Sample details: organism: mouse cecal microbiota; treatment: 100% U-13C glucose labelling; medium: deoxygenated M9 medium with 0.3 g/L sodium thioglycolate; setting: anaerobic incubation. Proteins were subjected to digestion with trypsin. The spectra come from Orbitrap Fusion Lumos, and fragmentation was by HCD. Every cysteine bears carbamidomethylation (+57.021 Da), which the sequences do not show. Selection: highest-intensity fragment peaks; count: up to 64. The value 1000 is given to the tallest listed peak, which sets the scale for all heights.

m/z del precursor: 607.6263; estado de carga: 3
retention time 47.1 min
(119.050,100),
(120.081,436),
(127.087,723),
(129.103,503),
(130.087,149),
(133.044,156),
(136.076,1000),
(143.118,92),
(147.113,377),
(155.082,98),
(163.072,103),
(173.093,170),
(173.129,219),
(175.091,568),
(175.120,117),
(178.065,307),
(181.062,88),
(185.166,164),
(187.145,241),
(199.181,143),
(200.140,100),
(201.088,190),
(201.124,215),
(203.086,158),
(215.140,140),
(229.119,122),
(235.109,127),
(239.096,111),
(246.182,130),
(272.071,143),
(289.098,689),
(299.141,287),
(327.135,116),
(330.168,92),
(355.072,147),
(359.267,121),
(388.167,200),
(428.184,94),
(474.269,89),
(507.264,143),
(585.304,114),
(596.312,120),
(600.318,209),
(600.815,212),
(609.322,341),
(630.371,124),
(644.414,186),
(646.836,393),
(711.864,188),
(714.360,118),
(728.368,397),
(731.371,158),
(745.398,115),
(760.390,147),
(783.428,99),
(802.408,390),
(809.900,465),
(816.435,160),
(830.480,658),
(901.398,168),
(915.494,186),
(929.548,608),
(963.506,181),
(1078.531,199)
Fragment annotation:
* 147.113 = y1
* 630.371 = y5
* 745.398 = y6
* 816.435 = y7
* 963.506 = y8
* 1078.531 = y9
* 596.312 = y10^2
* 646.836 = y11^2
* 728.368 = y12^2
* 809.900 = y13^2
* 203.086 = b2
* 129.103 = y1-18
* 130.087 = y1-17
* 175.091 = a2
* 330.168 = internal TLD
* 428.184 = internal YYT
* 120.081 = imm. F
* 136.076 = imm. Y
Sequence: AMYYTLDFADNRVNK, 0.99
Modified residues: none; Calculated mass: 1819.8563 Da; Error: +0.4 ppm; Share of listed intensity explained: 37%; Bonds covered: 10 of 14; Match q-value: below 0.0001; Measured neutral mass: 1819.857 Da; Order not shown by the fragments: A1-M2, N11-N14